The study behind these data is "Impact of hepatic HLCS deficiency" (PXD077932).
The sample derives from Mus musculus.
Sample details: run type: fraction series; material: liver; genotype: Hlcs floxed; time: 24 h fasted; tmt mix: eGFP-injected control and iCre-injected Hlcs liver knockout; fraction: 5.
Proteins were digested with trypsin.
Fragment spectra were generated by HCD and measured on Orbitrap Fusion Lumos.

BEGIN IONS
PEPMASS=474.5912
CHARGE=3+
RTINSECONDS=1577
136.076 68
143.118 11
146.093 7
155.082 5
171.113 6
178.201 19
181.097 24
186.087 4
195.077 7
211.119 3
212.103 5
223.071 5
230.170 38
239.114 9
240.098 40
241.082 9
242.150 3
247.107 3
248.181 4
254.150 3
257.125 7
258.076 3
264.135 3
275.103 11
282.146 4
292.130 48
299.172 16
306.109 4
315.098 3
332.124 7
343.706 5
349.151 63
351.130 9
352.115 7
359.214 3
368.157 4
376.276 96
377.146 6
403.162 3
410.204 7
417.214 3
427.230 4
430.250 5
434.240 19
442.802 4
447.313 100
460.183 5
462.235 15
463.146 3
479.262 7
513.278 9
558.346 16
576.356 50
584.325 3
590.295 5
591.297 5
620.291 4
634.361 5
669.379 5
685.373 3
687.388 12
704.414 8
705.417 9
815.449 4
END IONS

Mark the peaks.
447.313: y2
376.276: y1
136.076: Imm-Y
349.151: b3
576.356: y3
292.130: b2
230.170: intact tag
434.240: a4
558.346: y3-H2O
299.172: internal QGL
462.235: b4
687.388: y4-NH3
275.103: b2-NH3
143.118: internal GL-CO
704.414: y4
257.125: internal QQ
332.124: b3-NH3
171.113: internal GL
343.706: y4-H2O^2
590.295: b5
186.087: internal QG
427.230: internal QGLQ
815.449: y5-NH3
242.150: internal LQ
264.135: a2

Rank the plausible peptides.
{"YQGLQQQEAK(+229.16)": 0.99}

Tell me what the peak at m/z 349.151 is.
m/z 349.151 is identified as b3, representing the first 3 residues (YQG), charge 1+.